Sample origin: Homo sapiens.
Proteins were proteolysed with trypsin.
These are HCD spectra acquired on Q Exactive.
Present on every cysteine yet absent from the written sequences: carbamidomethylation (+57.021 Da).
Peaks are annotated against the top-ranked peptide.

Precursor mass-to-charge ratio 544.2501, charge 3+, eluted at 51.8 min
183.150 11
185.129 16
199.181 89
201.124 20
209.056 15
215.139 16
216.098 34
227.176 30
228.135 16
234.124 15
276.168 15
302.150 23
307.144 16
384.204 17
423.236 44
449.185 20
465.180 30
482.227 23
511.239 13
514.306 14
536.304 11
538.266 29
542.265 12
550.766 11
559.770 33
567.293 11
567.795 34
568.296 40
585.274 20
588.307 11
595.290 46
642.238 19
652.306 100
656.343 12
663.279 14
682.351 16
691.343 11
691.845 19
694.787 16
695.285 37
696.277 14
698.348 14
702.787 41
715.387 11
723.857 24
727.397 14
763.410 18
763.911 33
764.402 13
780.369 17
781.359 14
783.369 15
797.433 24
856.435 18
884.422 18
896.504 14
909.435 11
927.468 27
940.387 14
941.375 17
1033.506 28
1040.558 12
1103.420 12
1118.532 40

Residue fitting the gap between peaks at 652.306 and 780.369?
Gap: 128.063 | Match: glutamine (Q) | Residue mass: 128.059

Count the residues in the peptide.
14 amino acid residues.

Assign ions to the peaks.
y2 +TR	276.17
y3 +F	423.24
y4 +D	538.27
y5 +G	595.29
y6 +G	652.31
y7 +Q	780.37
y8 +C	940.39
y9 +M[Dioxidation]	1103.42
y12^2+ +PGF	702.79
b2 +II	227.18
b6	691.34
a2	199.18
internal PGF	302.15
internal PGFM[Dioxidation]	465.18

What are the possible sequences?
IIPGFM[Dioxidation]CQGGDFTR
Conf.: high, 90%

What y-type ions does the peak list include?
y2, y3, y4, y5, y6, y7, y8, y9 and y12.

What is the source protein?
Peptidyl-prolyl cis-trans isomerase A-like 4F (PPIAL4F, P0DN26), residues 56 to 69 (shared; other genes: 5).

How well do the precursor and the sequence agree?
The theoretical value, m/z 544.2499, yields a relative error of +0.3 ppm.